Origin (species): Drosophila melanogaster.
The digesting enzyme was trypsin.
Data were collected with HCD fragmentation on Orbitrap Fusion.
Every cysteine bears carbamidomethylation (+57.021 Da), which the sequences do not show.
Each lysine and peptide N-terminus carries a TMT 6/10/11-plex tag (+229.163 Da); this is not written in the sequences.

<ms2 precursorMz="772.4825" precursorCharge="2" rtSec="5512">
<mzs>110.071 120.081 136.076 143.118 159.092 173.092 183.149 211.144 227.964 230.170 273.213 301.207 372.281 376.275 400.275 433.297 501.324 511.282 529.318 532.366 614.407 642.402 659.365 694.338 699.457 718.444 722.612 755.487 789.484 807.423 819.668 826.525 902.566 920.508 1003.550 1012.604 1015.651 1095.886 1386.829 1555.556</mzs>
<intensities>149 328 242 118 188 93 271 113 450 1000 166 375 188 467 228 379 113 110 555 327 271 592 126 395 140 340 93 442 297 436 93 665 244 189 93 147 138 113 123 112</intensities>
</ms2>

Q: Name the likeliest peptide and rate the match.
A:
1. AVEILAWVGK [confident]

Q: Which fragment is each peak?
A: 376.275 = y(1), 433.297 = y(2), 532.366 = y(3), 718.444 = y(4), 789.484 = y(5), 902.566 = y(6), 1015.651 = y(7), 301.207 = b(1), 400.275 = b(2), 529.318 = b(3), 642.402 = b(4), 755.487 = b(5), 826.525 = b(6), 1012.604 = b(7), 273.213 = a(1), 372.281 = a(2), 501.324 = a(3), 614.407 = a(4), 159.092 = imm. W, 230.170 = tag ion

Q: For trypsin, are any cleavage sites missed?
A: Count: 0.

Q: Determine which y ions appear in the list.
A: y1, y2, y3, y4, y5, y6 and y7.

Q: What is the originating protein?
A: MMS19 nucleotide excision repair protein (Mms19, Q95U54), residues 730 to 739.

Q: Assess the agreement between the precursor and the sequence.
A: Compared with the calculated m/z (772.4842), the error amounts to -2.3 ppm.